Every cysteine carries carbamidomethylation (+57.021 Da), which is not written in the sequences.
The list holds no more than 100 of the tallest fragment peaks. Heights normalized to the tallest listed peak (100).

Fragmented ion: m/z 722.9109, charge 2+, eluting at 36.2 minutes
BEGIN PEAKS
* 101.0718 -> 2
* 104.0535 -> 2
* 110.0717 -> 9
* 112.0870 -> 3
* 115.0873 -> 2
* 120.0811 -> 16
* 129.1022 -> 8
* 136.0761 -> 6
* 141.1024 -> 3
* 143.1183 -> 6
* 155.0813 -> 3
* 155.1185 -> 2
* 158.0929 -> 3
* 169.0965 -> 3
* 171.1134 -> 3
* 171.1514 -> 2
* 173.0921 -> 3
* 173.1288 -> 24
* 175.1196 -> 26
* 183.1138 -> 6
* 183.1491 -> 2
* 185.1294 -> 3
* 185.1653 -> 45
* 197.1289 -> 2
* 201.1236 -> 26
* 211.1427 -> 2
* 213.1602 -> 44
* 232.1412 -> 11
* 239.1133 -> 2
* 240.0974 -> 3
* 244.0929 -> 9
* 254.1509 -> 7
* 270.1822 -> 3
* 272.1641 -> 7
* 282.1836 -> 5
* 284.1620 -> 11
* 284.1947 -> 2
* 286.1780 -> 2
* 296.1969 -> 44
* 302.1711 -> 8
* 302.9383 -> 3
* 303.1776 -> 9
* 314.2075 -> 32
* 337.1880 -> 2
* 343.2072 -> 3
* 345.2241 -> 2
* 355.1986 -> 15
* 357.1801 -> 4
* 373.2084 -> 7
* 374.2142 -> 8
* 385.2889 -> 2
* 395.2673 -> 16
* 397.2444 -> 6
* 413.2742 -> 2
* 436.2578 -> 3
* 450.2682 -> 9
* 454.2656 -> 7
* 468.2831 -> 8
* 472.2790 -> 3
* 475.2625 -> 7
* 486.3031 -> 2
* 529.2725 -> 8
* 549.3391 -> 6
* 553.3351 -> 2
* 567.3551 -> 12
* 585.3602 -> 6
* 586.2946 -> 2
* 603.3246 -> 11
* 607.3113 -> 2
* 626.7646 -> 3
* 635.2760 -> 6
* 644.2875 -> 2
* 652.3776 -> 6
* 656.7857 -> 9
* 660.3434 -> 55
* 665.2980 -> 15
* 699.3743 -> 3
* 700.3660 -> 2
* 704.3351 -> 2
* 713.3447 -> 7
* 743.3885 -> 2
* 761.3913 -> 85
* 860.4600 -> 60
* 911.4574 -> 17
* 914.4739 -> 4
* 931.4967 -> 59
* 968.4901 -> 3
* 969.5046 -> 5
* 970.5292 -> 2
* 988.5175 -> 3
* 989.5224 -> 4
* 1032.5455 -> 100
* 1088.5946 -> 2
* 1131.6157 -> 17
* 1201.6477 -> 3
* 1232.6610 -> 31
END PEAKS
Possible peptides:
- LVTVTAVTGQTAAGR (confidence 99%)
Modified residues: none | Elemental formula: C61H109N19O21 | Precursor error: +1.9 ppm | Matched intensity: 73% | Taxon: Frankia alni | Order taken from the database: L1-V2
Annotated peaks: {"y1": 175.1196, "y2": 232.1412, "y3": 303.1776, "y4": 374.2142, "y5": 475.2625, "y6": 603.3246, "y7": 660.3434, "y8": 761.3913, "y9": 860.4600, "y10": 931.4967, "y11": 1032.5455, "y12": 1131.6157, "y13": 1232.6610, "b2": 213.1602, "b3": 314.2075, "b4": 413.2742, "b6": 585.3602, "y1-NH3": 158.0929, "y6-NH3": 586.2946, "y10-NH3": 914.4739, "b3-H2O": 296.1969, "b4-H2O": 395.2673, "b6-H2O": 567.3551, "a2": 185.1653, "internal AV-CO": 143.1183, "internal TA-H2O": 155.0813, "internal AV": 171.1134, "internal TA": 173.0921, "internal VT-CO": 173.1288, "internal VT-H2O": 183.1138, "internal VT": 201.1236, "internal TVT-H2O": 284.1620, "internal TVT": 302.1711, "internal TVTA": 373.2084, "imm Q": 101.0718, "imm R-NH3": 112.0870}

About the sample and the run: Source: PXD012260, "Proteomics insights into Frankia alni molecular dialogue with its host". The sample originates from Frankia alni ACN14a. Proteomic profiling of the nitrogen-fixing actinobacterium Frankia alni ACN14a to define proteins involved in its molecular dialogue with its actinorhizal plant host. The sample was digested using trypsin. Source instrument: Q Exactive.